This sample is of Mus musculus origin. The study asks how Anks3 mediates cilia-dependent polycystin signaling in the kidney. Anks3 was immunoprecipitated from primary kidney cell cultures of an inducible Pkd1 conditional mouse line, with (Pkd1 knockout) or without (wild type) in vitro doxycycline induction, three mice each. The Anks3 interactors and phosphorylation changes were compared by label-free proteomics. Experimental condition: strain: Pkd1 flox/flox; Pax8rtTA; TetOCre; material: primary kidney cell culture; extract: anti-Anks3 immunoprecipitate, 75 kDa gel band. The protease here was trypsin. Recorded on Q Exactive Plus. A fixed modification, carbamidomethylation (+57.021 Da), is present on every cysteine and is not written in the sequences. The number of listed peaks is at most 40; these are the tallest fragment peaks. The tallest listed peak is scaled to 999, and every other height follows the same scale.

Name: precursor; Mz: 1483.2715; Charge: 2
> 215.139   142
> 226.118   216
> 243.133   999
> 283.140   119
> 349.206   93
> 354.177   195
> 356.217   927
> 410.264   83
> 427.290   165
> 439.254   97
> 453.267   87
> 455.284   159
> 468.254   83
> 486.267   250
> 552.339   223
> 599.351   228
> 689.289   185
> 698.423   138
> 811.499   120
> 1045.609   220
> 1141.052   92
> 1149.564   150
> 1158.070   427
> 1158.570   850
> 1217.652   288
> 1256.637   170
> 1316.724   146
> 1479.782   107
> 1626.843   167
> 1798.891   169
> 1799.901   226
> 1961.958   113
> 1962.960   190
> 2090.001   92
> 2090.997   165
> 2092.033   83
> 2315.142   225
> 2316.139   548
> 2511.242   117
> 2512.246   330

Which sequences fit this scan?
LELVPVPQGAYGDFYVGDAYLVLHTTK [0.99]

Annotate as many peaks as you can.
y3 349.206
y4 486.267
y5 599.351
y6 698.423
y7 811.499
y9 1045.609
y11 1217.652
y12 1316.724
y13 1479.782
y14 1626.843
y16 1798.891
y17 1961.958
y19 2090.001
y21 2315.142
y21^2 1158.070
y23 2511.242
b2 243.133
b3 356.217
b4 455.284
b5 552.339
y4-H2O 468.254
y21-NH3^2 1149.564
a2 215.139
a4 427.290
internal PQ 226.118
internal PQG 283.140
internal PQGA 354.177
internal ELVP 439.254
y21^2+i 1158.570
y16+i 1799.901
y17+i 1962.960
y19+i 2090.997
y21+i 2316.139
y23+i 2512.246